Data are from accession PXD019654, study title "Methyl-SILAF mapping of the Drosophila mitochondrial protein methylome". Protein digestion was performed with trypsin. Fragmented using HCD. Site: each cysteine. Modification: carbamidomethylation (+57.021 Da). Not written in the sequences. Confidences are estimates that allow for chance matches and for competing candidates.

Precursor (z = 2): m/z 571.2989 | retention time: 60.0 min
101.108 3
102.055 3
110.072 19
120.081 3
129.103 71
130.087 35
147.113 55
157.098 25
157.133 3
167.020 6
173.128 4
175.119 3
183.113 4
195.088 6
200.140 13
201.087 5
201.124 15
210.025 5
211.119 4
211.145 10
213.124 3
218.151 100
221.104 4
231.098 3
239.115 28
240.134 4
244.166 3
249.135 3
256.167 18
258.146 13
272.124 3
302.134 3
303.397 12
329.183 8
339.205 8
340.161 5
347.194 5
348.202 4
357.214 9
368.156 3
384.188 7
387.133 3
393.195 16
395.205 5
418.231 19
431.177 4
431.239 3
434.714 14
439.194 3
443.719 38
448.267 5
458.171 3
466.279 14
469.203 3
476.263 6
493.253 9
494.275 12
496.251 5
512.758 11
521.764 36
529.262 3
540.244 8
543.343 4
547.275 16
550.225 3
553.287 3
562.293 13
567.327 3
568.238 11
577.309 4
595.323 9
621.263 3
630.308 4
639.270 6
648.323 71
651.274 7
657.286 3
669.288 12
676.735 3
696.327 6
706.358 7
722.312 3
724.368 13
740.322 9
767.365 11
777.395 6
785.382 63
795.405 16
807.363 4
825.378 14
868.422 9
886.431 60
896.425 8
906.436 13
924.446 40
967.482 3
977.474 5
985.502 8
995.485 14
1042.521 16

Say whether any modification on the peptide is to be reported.
None.

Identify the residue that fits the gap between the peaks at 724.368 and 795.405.
Observed difference: 71.037. Matching residue: alanine (A). Residue mass: 71.037.

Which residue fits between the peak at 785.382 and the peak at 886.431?
That is a gap of 101.049, so it matches threonine (T) (residue mass 101.048).

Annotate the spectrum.
147.113 = y1+, 218.151 = y2+, 347.194 = y3+, 418.231 = y4+, 547.275 = y5+, 648.323 = y6+, 785.382 = y7+, 393.195 = y7++, 886.431 = y8+, 443.719 = y8++, 985.502 = y9+, 493.253 = y9++, 1042.521 = y10+, 521.764 = y10++, 157.098 = b2+, 256.167 = b3+, 357.214 = b4+, 494.275 = b5+, 595.323 = b6+, 724.368 = b7+, 795.405 = b8+, 924.446 = b9+, 995.485 = b10+, 130.087 = y1-NH3+, 200.140 = y2-H2O+, 201.124 = y2-NH3+, 329.183 = y3-H2O+, 529.262 = y5-H2O+, 630.308 = y6-H2O+, 767.365 = y7-H2O+, 384.188 = y7-H2O++, 868.422 = y8-H2O+, 434.714 = y8-H2O++, 967.482 = y9-H2O+, 512.758 = y10-H2O++, 339.205 = b4-H2O+, 476.263 = b5-H2O+, 577.309 = b6-H2O+, 706.358 = b7-H2O+, 777.395 = b8-H2O+, 906.436 = b9-H2O+, 977.474 = b10-H2O+, 129.103 = a2+, 466.279 = a5+, 567.327 = a6+, 562.293 = parent-H2O++, 201.087 = internal EA, 211.119 = internal TH-CO, 221.104 = internal TH-H2O, 231.098 = internal TE, 239.115 = internal TH, 240.134 = internal GVT-H2O, 258.146 = internal GVT, 272.124 = internal AEA, 302.134 = internal TEA, 340.161 = internal THT, 368.156 = internal HTE, 395.205 = internal GVTH, 431.177 = internal TEAE, 439.194 = internal HTEA, 469.203 = internal THTE, 101.108 = K immonium, 102.055 = E immonium, 110.072 = H immonium

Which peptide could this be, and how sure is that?
VGVTHTEAEAK
Posterior probability: 99%
Lower-ranked matches: none found

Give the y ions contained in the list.
y1, y2, y3, y4, y5, y6, y7, y8, y9 and y10.

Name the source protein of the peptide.
Cytochrome c1, heme protein, mitochondrial (Cyt-c1, Q9VRL0), residues 117 to 127.

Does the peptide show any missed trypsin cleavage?
Count: 0.